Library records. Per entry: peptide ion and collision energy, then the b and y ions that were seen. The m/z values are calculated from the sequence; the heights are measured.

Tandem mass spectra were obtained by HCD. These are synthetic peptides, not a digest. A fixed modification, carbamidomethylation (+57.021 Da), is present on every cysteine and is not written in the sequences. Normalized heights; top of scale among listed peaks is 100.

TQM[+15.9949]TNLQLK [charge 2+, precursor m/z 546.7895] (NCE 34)
147.1128	41	y1
230.1135	100	b2
260.1969	44	y2
377.1489	8	b3
388.2554	28	y3
432.2364	2	y7++
496.2657	4	y8++
501.3395	27	y4
592.2396	4	b5
615.3824	31	y5
705.3236	5	b6
716.4301	70	y6
833.3822	1	b7
863.4655	85	y7
991.5241	2	y8

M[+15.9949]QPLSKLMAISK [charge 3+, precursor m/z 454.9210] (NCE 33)
147.1128	49	y1
234.1448	100	y2
275.1569	2	y5++
276.1013	51	b2
331.6989	3	y6++
347.2289	27	y3
373.1540	5	b3
395.7464	8	y7++
418.2660	66	y4
439.2624	23	y8++
486.2381	8	b4
495.8044	23	y9++
544.3308	92	y10++
549.3065	87	y5
573.2701	4	b5
662.3906	54	y6
701.3651	2	b6
790.4855	13	y7
814.4492	2	b7
877.5176	60	y8
990.6016	15	y9

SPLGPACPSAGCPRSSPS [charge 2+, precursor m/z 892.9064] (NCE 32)
185.0921	18	b2
355.1976	15	b4
630.3206	11	y6
631.7662	9	y12++
715.8112	14	y14++
744.3219	18	y15++
847.3727	13	y8
918.4098	9	y9
1102.4946	100	y11
1262.5253	14	y12
1430.6151	26	y14
1487.6366	24	y15
1600.7206	10	y16

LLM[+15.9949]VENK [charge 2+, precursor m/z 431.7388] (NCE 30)
147.1128	100	y1
227.1754	22	b2
261.1557	23	y2
375.1967	23	y6++
489.2667	38	y4
636.3021	76	y5
749.3862	41	y6

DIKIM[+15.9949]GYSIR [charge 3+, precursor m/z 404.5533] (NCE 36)
175.1190	62	y1
229.1183	5	b2
288.2030	17	y2
357.2133	6	b3
375.2350	100	y3
470.2973	18	b4
492.2708	12	y8++
538.2984	20	y4
595.3198	74	y5
674.3542	2	b6
742.3552	21	y6
855.4393	10	y7

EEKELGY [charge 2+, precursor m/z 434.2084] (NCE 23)
182.0812	100	y1
239.1026	81	y2
259.0925	3	b2
315.1607	1	b5++
352.1867	4	y3
387.1874	1	b3
516.2300	2	b4
609.3243	20	y5
629.3141	4	b5
686.3356	6	b6
738.3668	4	y6

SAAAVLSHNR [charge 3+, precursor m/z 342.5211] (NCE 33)
159.0764	35	b2
175.1190	27	y1
213.6140	12	y3++
230.1135	6	b3
257.1300	13	y4++
289.1619	14	y2
301.1506	2	b4
313.6721	14	y5++
363.2063	4	y6++
398.7249	2	y7++
426.2208	23	y3
426.2221	23	b9++
513.2528	100	y4
626.3369	92	y5
725.4053	24	y6
796.4424	8	y7

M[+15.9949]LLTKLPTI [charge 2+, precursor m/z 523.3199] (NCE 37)
132.1019	17	y1
261.1267	46	b2
330.2024	100	y3
336.7182	1	y6++
374.2108	38	b3
393.2602	3	y7++
407.2488	1	b7++
443.2864	21	y4
475.2585	8	b4
571.3813	8	y5
603.3535	4	b5
672.4291	14	y6
716.4375	12	b6
785.5131	6	y7
914.5380	1	b8

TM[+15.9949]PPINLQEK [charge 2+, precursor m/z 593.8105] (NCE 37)
147.1128	16	y1
249.0903	34	b2
276.1554	5	y2
404.2140	8	y3
421.2425	17	y7++
469.7689	35	y8++
517.2980	9	y4
631.3409	22	y5
744.4250	11	y6
841.4778	38	y7
938.5306	100	y8

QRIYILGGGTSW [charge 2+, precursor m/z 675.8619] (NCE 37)
205.0972	100	y1
285.1670	22	b2
292.1292	94	y2
393.1768	2	y3
394.2449	2	b6++
398.2510	12	b3
422.7556	3	b7++
479.7771	2	b9++
530.3009	1	b10++
561.3143	39	b4
564.2413	3	y6
674.3984	80	b5
677.3253	3	y7
787.4825	66	b6
844.5040	32	b7
901.5254	27	b8
958.5469	43	b9
1059.5946	21	b10
1146.6266	19	b11

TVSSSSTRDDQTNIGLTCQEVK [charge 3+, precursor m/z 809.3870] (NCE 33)
147.1128	16	y1
201.1234	60	b2
246.1812	15	y2
288.1554	8	b3
375.2238	13	y3
663.3130	21	y5
764.3607	32	y6
877.4448	17	y7
934.4662	100	y8
982.9708	11	y17++
1047.5503	18	y9
1070.0028	12	y19++
1113.5188	56	y20++
1379.6034	17	b13